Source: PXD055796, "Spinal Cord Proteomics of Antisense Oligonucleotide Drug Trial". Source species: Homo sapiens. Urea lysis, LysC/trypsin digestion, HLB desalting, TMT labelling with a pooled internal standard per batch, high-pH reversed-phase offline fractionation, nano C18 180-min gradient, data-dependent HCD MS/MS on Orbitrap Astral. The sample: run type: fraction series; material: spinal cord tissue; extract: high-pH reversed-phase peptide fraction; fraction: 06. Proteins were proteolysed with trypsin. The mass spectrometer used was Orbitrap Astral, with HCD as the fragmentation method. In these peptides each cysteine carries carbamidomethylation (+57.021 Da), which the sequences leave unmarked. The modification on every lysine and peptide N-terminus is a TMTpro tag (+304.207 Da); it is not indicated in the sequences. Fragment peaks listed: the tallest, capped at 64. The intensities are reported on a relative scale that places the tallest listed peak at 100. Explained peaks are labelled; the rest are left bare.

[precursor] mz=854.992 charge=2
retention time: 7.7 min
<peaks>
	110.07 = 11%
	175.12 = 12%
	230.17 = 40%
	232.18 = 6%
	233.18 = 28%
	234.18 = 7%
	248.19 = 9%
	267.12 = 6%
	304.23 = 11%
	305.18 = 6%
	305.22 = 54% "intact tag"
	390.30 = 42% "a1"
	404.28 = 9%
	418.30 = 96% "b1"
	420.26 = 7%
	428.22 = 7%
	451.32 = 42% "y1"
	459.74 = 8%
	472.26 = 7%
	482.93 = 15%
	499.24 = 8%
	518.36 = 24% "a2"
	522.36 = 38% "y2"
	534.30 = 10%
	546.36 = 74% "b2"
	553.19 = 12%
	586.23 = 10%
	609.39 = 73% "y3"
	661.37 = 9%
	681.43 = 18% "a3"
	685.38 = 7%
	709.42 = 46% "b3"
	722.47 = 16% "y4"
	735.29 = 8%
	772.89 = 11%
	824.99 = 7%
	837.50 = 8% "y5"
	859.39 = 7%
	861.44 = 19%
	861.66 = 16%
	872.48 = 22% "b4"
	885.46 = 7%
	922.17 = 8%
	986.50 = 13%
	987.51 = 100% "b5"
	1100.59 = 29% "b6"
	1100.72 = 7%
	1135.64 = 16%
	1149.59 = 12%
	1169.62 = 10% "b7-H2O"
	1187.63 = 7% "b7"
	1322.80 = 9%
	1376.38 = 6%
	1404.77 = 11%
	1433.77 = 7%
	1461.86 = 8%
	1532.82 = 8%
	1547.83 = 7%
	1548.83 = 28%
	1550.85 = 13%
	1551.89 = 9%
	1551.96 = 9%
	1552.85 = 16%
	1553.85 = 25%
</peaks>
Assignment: LQYYDISAK
How sure: 99%
Lower-ranked matches: nothing close
PTMs: only the fixed ones | Elemental formula: C67[13C]14H127N13[15N]4O22 | Explained intensity: 57% | Protein match: GTP-binding nuclear protein Ran (RAN, P62826) | Organism: Homo sapiens | Neutral mass: 1707.969 Da